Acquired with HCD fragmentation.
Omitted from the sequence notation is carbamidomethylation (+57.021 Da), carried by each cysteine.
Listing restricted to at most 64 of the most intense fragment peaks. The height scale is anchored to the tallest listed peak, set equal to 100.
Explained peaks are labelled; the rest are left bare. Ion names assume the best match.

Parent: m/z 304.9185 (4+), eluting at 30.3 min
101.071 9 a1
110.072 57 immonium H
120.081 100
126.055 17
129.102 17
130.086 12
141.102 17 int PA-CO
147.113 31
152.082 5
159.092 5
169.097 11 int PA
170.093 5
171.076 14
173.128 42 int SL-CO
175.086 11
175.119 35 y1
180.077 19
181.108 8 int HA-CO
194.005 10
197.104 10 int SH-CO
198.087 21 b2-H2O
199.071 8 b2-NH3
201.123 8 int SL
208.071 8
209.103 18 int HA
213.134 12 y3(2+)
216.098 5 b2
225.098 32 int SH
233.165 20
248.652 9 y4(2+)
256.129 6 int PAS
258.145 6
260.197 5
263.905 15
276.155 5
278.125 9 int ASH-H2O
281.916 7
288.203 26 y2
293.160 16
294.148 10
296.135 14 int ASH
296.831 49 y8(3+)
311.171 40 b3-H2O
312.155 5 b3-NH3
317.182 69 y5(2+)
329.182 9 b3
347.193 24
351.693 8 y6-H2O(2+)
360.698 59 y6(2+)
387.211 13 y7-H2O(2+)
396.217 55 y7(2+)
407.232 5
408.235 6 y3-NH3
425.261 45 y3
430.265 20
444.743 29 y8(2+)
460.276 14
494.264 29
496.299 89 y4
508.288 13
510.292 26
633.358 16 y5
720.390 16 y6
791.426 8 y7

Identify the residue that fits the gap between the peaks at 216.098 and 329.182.
It works out to 113.084, which fits leucine or isoleucine (L/I) (residue mass 113.084).

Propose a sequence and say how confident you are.
QSLPASHAHLR
Probability: 99%

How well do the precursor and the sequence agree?
m/z (calc) = 304.9191; error = -1.9 ppm.

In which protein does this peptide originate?
Alpha-2-macroglobulin (A2M, P01023), residues 576 to 586.

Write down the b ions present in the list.
b2 and b3.